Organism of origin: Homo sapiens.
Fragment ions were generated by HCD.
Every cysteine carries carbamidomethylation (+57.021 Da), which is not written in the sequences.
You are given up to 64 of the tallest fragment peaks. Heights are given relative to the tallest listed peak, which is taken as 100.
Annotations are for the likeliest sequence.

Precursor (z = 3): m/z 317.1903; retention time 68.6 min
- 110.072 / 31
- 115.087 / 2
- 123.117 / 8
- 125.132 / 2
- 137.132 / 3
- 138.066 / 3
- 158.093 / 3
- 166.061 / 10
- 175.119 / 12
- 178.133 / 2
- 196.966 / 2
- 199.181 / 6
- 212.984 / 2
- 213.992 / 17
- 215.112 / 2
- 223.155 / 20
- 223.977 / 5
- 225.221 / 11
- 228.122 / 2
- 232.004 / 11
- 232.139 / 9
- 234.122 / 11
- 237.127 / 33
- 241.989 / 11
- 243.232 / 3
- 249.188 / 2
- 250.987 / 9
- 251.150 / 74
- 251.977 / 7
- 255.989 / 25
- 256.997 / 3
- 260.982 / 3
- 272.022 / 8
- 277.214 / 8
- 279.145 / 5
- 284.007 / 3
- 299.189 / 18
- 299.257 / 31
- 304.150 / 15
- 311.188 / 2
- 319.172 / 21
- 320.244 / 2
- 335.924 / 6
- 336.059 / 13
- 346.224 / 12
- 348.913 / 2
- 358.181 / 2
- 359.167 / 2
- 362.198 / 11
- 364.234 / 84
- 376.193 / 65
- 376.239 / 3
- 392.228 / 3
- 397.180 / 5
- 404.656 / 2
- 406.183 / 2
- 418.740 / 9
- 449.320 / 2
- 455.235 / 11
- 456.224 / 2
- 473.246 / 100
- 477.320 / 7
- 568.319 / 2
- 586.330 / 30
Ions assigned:
175.119: y1
232.139: y2
319.172: y3
376.193: y4
473.246: y5
237.127: y5^2+
586.330: y6
362.198: y7^2+
418.740: y8^2+
364.234: b3
477.320: b4
158.093: y1-17
215.112: y2-17
358.181: y4-18
359.167: y4-17
455.235: y5-18
456.224: y5-17
228.122: y5-18^2+
568.319: y6-18
346.224: b3-18
199.181: a2
449.320: a4
311.188: precursor-18^3+
223.155: internal LH-28
251.150: internal LH
110.072: Imm-H
Call: LLHLPGSGR
How sure: 0.99
Mods: none
Chemical formula: C42H72N14O11
Bond coverage: 8 of 8
Source protein: Gamma-glutamylaminecyclotransferase (GGACT, Q9BVM4)
Species: Homo sapiens
Order taken from the database: none